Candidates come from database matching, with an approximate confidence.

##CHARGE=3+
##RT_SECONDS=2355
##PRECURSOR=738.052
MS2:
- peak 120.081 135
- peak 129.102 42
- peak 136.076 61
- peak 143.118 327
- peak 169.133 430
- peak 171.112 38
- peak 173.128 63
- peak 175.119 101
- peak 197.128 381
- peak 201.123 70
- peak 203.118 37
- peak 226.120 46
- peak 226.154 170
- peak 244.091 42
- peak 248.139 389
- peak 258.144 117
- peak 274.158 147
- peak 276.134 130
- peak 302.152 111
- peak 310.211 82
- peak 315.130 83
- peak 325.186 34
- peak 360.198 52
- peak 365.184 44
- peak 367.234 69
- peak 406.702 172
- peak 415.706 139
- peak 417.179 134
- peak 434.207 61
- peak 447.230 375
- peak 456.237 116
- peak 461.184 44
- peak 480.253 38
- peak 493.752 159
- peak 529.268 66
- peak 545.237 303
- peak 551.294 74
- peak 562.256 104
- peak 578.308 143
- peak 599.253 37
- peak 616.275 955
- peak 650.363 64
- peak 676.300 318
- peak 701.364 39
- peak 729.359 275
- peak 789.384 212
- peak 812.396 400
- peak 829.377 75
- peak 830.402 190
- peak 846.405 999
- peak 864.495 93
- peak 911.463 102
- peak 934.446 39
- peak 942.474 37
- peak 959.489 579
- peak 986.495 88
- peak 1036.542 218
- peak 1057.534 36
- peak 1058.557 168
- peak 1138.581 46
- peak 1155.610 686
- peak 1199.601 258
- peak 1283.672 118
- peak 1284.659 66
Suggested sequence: (cam)-IMDQAITVGAPVIGLNDSGGAR
Estimated confidence: 0.80
Competing matches: none
Peaks accounted for:
a1	143.12
PV-CO internal	169.13
b1	171.11
TV-CO internal	173.13
y1	175.12
PV internal	197.13
TV internal	201.12
GAP internal	226.12
DQ internal	244.09
TVG internal	258.14
a2	274.16
b2	302.15
PVI internal	310.21
DQA internal	315.13
VGAP internal	325.19
y4	360.20
PVIG internal	367.23
b3	417.18
y5	447.23
y10^2	480.25
b4	545.24
y6	562.26
y12^2	578.31
b5-NH3	599.25
b5	616.28
y7	676.30
a6	701.36
b6	729.36
y8	789.38
b7-H2O	812.40
y9-NH3	829.38
b7	830.40
y9	846.41
b8-H2O	911.46
y10	959.49
b9	986.50
b10	1057.53
y11	1058.56
y12-NH3	1138.58
y12	1155.61
y14	1283.67

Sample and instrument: Taxonomy: Homo sapiens. The sample: strain: Flp-In 293 T-REx; material: cells; genotype: BirA*-GR3KR SUMOylation-deficient glucocorticoid receptor (K277,293,703R), tetracycline-inducible; treatment: vehicle (ethanol); time: 6 h; extract: Strep-Tactin biotin pull-down. The protease here was trypsin. Recorded with HCD fragmentation (instrument: LTQ Orbitrap Elite).